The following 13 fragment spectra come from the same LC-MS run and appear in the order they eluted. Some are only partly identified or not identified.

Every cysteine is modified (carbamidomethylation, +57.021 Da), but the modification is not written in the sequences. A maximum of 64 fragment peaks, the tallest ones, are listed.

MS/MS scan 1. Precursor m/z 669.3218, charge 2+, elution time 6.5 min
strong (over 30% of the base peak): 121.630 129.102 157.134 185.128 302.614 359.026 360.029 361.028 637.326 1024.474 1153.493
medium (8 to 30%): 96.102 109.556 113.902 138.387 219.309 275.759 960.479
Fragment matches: y1-H2O (129.102), a2 (157.134), b2 (185.128), parent-CH4SO 2+ (637.326), y9-CH4SO (960.479), y9 (1024.474), y10 (1153.493)
Proposed peptides:
  ALETDETRGAM[+15.9949]K (confidence 60%)

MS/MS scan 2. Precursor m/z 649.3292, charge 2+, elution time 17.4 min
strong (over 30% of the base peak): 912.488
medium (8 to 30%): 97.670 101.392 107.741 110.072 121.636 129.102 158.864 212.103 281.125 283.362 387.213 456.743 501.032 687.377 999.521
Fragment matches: b2 (212.103), b3-H2O (281.125), y8 2+ (456.743), y6 (687.377), y8 (912.488), y9 (999.521)
Proposed peptides:
  NPSSPQAQELAR (confidence 90%)
Monoisotopic mass: 1296.6422 Da; Intensity explained: 53%; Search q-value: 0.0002; Source protein: NmrA-like domain-containing protein (ASPBRDRAFT_135301, A0A1L9U7E2); Species: Aspergillus brasiliensis; Stretches of unproven order: N1-P2, P5-Q6, A7-R12

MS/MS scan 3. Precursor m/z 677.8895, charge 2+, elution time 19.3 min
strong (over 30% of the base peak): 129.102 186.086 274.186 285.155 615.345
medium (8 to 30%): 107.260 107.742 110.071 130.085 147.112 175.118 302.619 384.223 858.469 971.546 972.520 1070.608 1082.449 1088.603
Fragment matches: y1-H2O (129.102), y1-NH3 (130.085), y1 (147.112), b2 (186.086), b3 (285.155), b4 (384.223), y7 (615.345), y9 (858.469), y10 (971.546), y11 (1070.608)
Proposed peptides:
  NAVVIKDPGSGAVK (confidence 90%)
Monoisotopic mass: 1353.7616 Da; Intensity explained: 69%; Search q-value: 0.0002; Source protein: MIF4G domain-containing protein (ASPBRDRAFT_195873, A0A1L9UJ41); Species: Aspergillus brasiliensis; Stretches of unproven order: N1-A2, K6-D7, P8-V13

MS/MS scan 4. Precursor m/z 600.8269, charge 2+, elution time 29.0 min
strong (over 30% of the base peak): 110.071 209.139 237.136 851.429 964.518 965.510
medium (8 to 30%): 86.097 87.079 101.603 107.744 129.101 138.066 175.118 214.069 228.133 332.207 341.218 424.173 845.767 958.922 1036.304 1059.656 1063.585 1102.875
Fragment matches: imm. L/I (86.097), imm. H (110.071), y1 (175.118), a2 (209.139), b2 (237.136), b3-H2O (332.207), y7 (851.429), y8 (964.518), y9 (1063.585)
Proposed peptides:
  HVLSVNQFTR (confidence 90%)
Monoisotopic mass: 1199.6411 Da; Intensity explained: 66%; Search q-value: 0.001; Source protein: Pyrimidine-specific carbamoyl phosphate synthase-aspartate carbamoyl transferase (ASPBRDRAFT_28713, A0A1L9UPP6); Species: Aspergillus brasiliensis; Stretches of unproven order: S4-T9

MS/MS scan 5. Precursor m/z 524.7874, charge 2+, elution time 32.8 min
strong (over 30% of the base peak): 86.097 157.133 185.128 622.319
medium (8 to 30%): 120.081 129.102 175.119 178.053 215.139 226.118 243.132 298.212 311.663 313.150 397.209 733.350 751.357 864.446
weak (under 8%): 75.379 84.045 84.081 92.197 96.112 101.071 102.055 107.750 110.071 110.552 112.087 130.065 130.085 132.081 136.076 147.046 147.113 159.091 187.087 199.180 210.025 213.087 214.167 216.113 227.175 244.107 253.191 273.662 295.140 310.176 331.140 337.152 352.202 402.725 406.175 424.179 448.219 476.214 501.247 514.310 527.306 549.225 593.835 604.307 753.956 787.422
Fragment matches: imm. E-H2O (84.045), imm. K-NH3 (84.081), imm. L/I (86.097), imm. Q (101.071), imm. E (102.055), y1-H2O (129.102), y1-NH3 (130.085), imm. Y (136.076), y1 (147.113), a2 (157.133), b2 (185.128), internal-LL-CO (199.180), internal-LE-CO (215.139), internal-PQ (226.118), internal-LL (227.175), internal-LE (243.132), internal-PQS-H2O (295.140), b3 (298.212), y2 (310.176), y5 2+ (311.663), internal-PQS (313.150), y3 (397.209), internal-PQSY (476.214), y5-H2O (604.307), y5 (622.319), y6-H2O (733.350), y6 (751.357), y7 (864.446)
Proposed peptides:
  ALLEPQSYK (confidence 99%)
Monoisotopic mass: 1047.5601 Da; Intensity explained: 77%; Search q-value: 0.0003; Source protein: NmrA-like domain-containing protein (ASPBRDRAFT_36380, A0A1L9UZN0); Species: Aspergillus brasiliensis; Stretches of unproven order: A1-L2, P5-Q6

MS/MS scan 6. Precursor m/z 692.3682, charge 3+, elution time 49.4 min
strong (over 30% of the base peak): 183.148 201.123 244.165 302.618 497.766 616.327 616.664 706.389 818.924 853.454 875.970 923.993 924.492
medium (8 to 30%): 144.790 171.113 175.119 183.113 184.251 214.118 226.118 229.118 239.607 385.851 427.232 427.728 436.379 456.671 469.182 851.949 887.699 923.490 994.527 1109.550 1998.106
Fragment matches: internal-LG (171.113), a2 (201.123), b2 (229.118), y2 (244.165), y7 2+ (427.232), y17 3+ (616.327), y17 3+ 13C (616.664), y6 (706.389), y15 2+ (818.924), y7 (853.454), y17 2+ (923.993), y8 (924.492)
Proposed peptides:
  IDPLGIRGEAEAFGYNKPK (confidence 90%)
Monoisotopic mass: 2074.0847 Da; Intensity explained: 53%; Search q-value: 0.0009; Source protein: 2-oxoglutarate dehydrogenase, mitochondrial (ASPBRDRAFT_43970, A0A1L9UH99); Species: Aspergillus brasiliensis; Stretches of unproven order: I1-D2, P3-L4, G5-E11, G14-K17, P18-K19

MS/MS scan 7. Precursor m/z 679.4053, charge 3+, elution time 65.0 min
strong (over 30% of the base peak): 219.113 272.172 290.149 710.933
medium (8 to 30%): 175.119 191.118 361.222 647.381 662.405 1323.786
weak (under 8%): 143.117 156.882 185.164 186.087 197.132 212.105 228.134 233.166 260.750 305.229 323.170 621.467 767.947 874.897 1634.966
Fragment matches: a2 (191.118), b2 (219.113), internal-IN (228.134), b3 (290.149), internal-PPQ (323.170), y13 2+ (662.405), y14 2+ (710.933), y15 2+ (767.947), y13 (1323.786)
Proposed peptides:
  FAAVINPPQAGILAVGTIRK (confidence 90%)
Monoisotopic mass: 2035.1942 Da; Intensity explained: 60%; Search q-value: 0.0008; Source protein: Acetyltransferase component of pyruvate dehydrogenase complex (ASPBRDRAFT_42030, A0A1L9UKU3); Species: Aspergillus brasiliensis; Stretches of unproven order: F1-A2, V4-I5, P8-K20

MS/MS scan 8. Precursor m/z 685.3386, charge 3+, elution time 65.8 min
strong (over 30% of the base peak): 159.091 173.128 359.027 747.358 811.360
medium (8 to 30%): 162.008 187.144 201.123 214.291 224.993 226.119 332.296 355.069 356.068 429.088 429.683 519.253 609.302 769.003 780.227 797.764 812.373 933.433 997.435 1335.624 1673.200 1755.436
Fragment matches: imm. W (159.091), a2 (173.128), b2 (201.123), internal-PQ (226.119), internal-NEKF (519.253), y5 (609.302), y7-CH4SO (747.358), y7 (811.360), y8 (997.435), y11 (1335.624)
Proposed peptides:
  SINEKFPQLWSDLM[+15.9949]SSR (confidence 90%)
Monoisotopic mass: 2052.9939 Da; Intensity explained: 56%; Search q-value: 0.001; Source protein: FAD/NAD(P)-binding domain-containing protein (ASPBRDRAFT_136090, A0A1L9U6X5); Species: Aspergillus brasiliensis; Stretches of unproven order: S1-I2, N3-F6, P7-L9, S11-D12, L13-R17

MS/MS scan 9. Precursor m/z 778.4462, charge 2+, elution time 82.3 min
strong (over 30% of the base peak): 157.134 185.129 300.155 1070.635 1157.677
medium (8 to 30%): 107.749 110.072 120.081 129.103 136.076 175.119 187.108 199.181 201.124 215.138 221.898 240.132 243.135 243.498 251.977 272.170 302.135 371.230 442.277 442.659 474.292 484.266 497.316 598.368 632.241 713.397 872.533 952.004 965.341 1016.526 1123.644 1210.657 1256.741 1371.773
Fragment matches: a2 (157.134), y1 (175.119), b2 (185.129), internal-VS (187.108), b3 (300.155), internal-DVS (302.135), y7 (872.533), y9 (1070.635), y10 (1157.677), y11 (1256.741), y12 (1371.773)
Proposed peptides:
  ALDVSPTSVVLWIR (confidence 90%)
Monoisotopic mass: 1554.8770 Da; Intensity explained: 52%; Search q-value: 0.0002; Source protein: Pre-mRNA-splicing factor CLF1 (ASPBRDRAFT_174903, A0A1L9UQF2); Species: Aspergillus brasiliensis; Stretches of unproven order: A1-L2, P6-T7, S8-I13

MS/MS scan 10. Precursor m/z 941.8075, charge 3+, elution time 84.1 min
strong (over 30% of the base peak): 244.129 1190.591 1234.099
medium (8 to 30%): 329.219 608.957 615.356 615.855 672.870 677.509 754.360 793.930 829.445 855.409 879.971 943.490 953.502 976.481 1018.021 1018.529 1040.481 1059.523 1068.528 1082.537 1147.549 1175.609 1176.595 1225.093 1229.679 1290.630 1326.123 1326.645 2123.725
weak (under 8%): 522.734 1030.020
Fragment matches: b3 (244.129), y11 2+ (615.356), y11 2+ 13C (615.855), y12 2+ (672.870), y14 2+ (793.930), y15 2+ (829.445), y16 2+ (879.971), y17 2+ (953.502), y18 2+ (1018.021), y18 2+ 13C (1018.529), y19 2+ (1082.537), y21 2+ (1190.591), y22-H2O 2+ (1225.093), y11 (1229.679), y22 2+ (1234.099), y23 2+ (1290.630)
Proposed peptides:
  TAAISSEEEFTALEDNAETILSAVRR (confidence 90%)
Monoisotopic mass: 2822.3934 Da; Intensity explained: 63%; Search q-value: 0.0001; Source protein: Pentafunctional AROM polypeptide (ASPBRDRAFT_506980, A0A1L9UP61); Species: Aspergillus brasiliensis; Stretches of unproven order: T1-A3, S6-E7, L13-E14, N16-R26

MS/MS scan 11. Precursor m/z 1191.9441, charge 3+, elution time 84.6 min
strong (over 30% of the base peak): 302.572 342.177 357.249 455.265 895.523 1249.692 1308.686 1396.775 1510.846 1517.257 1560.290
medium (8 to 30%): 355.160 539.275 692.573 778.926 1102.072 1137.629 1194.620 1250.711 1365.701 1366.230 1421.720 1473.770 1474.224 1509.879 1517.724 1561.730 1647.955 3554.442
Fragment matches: b3 (342.177), internal-PEQ (355.160), y3 (357.249), b4 (455.265), y8 (895.523), y12 (1249.692), y26 2+ (1365.701), y13 (1396.775), y14 (1509.879), b29 2+ (1517.257), y30 2+ (1560.290)
Proposed peptides:
  NLNISSSQDEVNAAADNLAHLFSGPIPEQALPLK (confidence 90%)
Monoisotopic mass: 3572.8111 Da; Intensity explained: 51%; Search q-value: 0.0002; Source protein: ABC transporter domain-containing protein (ASPBRDRAFT_29354, A0A1L9UKX1); Species: Aspergillus brasiliensis; Stretches of unproven order: N1-N3, S5-Q8, D9-H20, S23-I26, P27-Q29, A30-L31, P32-K34

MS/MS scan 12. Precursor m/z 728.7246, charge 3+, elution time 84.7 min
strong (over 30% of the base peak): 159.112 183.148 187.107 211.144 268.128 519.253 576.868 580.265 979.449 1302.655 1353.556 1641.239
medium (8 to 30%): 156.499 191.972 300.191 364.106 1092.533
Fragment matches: a2 (159.112), internal-IP-CO (183.148), b2 (187.107), internal-IP (211.144), b3 (300.191), y4 (519.253), y8 (979.449), y9 (1092.533)
Proposed peptides:
  SVIPTSPTVPLLEMTVWEGK (confidence 90%)
Monoisotopic mass: 2183.1548 Da; Intensity explained: 57%; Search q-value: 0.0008; Source protein: Nephrocystin 3-like N-terminal domain-containing protein (ASPBRDRAFT_211648, A0A1L9U3L0); Species: Aspergillus brasiliensis; Stretches of unproven order: S1-V2, P4-L11, E13-V16, W17-K20

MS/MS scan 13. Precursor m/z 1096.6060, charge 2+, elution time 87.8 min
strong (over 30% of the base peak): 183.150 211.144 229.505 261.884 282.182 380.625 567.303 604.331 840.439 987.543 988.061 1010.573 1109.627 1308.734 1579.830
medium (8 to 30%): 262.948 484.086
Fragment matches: internal-PI-CO (183.150), internal-PI (211.144), internal-API (282.182), y6 (604.331), y20 2+ (987.543), y10 (1010.573), y11 (1109.627), y13 (1308.734), y16 (1579.830)
Proposed peptides:
  FAPIALGDVAQVVAHVLTGEGK (confidence 90%)
Monoisotopic mass: 2191.2001 Da; Intensity explained: 64%; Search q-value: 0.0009; Source protein: NmrA-like domain-containing protein (ASPBRDRAFT_208055, A0A1L9UF33); Species: Aspergillus brasiliensis; Stretches of unproven order: F1-A2, P3-L6, G7-V9, A10-Q11, V13-V16, L17-K22

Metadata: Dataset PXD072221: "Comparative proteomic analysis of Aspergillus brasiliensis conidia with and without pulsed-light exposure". The sample material stems from Aspergillus brasiliensis CBS 101740. Experimental condition: strain: CBS 101740; material: conidia; treatment: untreated control; dose: 0 J/cm2. The protease here was trypsin. MS/MS acquired on Q Exactive HF.